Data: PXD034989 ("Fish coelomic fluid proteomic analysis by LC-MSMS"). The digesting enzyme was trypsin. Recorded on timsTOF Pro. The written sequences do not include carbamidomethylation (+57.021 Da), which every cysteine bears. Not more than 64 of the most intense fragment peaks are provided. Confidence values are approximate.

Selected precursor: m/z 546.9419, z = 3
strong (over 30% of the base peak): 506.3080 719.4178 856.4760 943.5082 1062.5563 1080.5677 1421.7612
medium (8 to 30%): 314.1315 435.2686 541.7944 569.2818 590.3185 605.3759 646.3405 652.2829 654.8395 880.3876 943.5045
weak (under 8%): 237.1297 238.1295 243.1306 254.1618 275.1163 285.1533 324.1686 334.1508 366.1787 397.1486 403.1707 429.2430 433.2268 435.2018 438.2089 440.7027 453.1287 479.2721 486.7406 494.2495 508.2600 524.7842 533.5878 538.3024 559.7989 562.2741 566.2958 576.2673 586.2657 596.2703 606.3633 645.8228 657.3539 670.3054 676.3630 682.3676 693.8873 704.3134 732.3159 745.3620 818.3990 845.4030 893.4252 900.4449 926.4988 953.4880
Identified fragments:
  435.2686 y3 +FIR
  506.3080 y4 +A
  605.3759 y5 +V
  719.4178 y6 +N
  856.4760 y7 +H
  943.5082 y8 +S
  1080.5677 y9 +H
  590.3185 y10^2 +V
  654.8395 y11^2 +E
  1421.7612 y12 +I
  1062.5563 y9-H2O
  285.1533 internal NVA
  324.1686 internal VHS
  366.1787 internal EVH
  438.2089 internal SHNV
Call: GCIEVHSHNVAFIR, probability 0.99
Molecular formula: C71H111N23O20S | Monoisotopic mass: 1637.8096 Da | Mass error: -3.5 ppm | Intensity explained: 62% | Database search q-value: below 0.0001 | Observed mass: 1637.804 Da | Stretches of unproven order: G1-C2, F12-R14